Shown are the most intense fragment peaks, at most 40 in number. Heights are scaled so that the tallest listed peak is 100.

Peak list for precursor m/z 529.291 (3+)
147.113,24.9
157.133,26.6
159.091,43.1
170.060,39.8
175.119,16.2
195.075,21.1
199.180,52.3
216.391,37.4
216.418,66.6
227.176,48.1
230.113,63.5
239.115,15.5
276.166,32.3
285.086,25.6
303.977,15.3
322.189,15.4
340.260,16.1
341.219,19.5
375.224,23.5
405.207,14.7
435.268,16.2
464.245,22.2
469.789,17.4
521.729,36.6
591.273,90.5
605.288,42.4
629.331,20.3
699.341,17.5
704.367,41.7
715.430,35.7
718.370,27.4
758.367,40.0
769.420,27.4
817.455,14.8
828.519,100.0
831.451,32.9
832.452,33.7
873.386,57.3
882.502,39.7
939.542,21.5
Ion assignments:
m/z 175.119: y1
m/z 276.166: y2
m/z 405.207: y3
m/z 591.273: y5
m/z 704.367: y6
m/z 769.420: b6
m/z 882.502: b7
m/z 464.245: y8-H2O^2
Potential peptides:
#1 ELRELQLLGEETR, probability 99%
Modifications: none
Formula: C67H116N20O24
Calculated monoisotopic mass: 1584.8471 Da
Protein: Synemin (SYNM, E1BIS6)
Residues: 168-180
Protein's organism: Bos taurus
Precursor neutral mass: 1584.851 Da
Residues the ladder does not order: E1-Q6, G9-E10

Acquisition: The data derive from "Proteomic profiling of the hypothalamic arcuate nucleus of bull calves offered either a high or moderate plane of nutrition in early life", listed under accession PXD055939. The sample was taken from Bos taurus. Conditions of this sample: material: hypothalamic arcuate nucleus. Digest: trypsin. Data were collected with HCD fragmentation on Q Exactive HF.